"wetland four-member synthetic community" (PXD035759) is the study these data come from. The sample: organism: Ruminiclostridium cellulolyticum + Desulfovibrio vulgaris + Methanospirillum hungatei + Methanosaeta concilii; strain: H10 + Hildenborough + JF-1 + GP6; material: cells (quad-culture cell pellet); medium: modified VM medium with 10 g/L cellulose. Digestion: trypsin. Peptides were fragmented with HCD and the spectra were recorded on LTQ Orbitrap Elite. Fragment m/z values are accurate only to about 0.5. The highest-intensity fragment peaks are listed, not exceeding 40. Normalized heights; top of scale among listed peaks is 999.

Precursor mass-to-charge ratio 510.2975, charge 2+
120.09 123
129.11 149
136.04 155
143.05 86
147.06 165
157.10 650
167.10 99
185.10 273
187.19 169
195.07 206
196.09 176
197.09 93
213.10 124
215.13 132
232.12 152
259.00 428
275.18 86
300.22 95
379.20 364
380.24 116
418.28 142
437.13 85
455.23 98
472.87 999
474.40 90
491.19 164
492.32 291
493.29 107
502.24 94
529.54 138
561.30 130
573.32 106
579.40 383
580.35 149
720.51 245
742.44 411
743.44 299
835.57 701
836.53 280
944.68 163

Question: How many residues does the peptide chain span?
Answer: Length: 9 residues.

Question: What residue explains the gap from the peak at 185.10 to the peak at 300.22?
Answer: The residue matching the gap of 115.12 is aspartate (D), residue mass 115.03.

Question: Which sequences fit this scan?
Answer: AIDFANLKK, 99%

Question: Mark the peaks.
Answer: 120.09 -> Imm-F | 129.11 -> y1-H2O | 147.06 -> y1 | 157.10 -> a2 | 167.10 -> b2-H2O | 185.10 -> b2 | 275.18 -> y2 | 300.22 -> b3 | 418.28 -> y7(2+) | 502.24 -> y4 | 573.32 -> y5 | 720.51 -> y6 | 835.57 -> y7 | 836.53 -> y7+i

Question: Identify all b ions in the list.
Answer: b2 and b3.

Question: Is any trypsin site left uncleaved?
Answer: The chain stayed uncut after K8, which makes 1.

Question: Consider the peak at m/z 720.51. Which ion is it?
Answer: m/z 720.51 is y6: the last 6 residues (FANLKK), charge 1+.